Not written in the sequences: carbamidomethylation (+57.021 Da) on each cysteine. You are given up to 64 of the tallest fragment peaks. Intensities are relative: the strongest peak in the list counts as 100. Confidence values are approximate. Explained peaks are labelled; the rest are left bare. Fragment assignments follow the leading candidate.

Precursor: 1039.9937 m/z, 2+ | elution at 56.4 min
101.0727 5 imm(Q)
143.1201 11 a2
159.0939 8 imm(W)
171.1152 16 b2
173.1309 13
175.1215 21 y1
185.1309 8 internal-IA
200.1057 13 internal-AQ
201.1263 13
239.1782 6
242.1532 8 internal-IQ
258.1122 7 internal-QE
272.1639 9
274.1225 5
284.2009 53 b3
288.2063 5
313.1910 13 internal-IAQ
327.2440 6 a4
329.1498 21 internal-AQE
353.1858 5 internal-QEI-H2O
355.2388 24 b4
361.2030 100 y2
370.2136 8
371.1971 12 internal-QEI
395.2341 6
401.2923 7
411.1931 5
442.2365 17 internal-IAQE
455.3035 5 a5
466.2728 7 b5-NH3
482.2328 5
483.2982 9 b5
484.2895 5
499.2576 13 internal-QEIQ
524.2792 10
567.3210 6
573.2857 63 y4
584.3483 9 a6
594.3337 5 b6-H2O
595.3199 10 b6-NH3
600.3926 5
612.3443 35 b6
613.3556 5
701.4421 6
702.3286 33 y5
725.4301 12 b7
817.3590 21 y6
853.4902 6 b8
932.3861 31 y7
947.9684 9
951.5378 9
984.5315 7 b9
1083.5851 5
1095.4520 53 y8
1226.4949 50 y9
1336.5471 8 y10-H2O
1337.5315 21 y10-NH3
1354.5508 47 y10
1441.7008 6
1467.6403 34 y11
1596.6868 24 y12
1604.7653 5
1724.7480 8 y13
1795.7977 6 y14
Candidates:
* GIIAQEIQMYDDEPDWR	99%
Mods: none
Molecular formula: C91H135N23O31S
Matched intensity: 85%
Bonds covered: 14 of 16
Precursor neutral mass: 2077.973 Da
Probable co-eluting peptide: TVAWYDNEM(ox)SYTAQLIR (2+), giving b2 at 201.1263, b3 at 272.1639, y2 at 288.2063, y3 at 401.2923, y5 at 600.3926, y6 at 701.4421, y8 at 951.5378

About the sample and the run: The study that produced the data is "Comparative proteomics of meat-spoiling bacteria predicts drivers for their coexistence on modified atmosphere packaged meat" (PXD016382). Conditions of this sample: material: bacterial cells; medium: meat simulation medium; time: exponential growth phase. Enzyme: trypsin. Note that the data were acquired on Q Exactive HF-X with HCD fragmentation.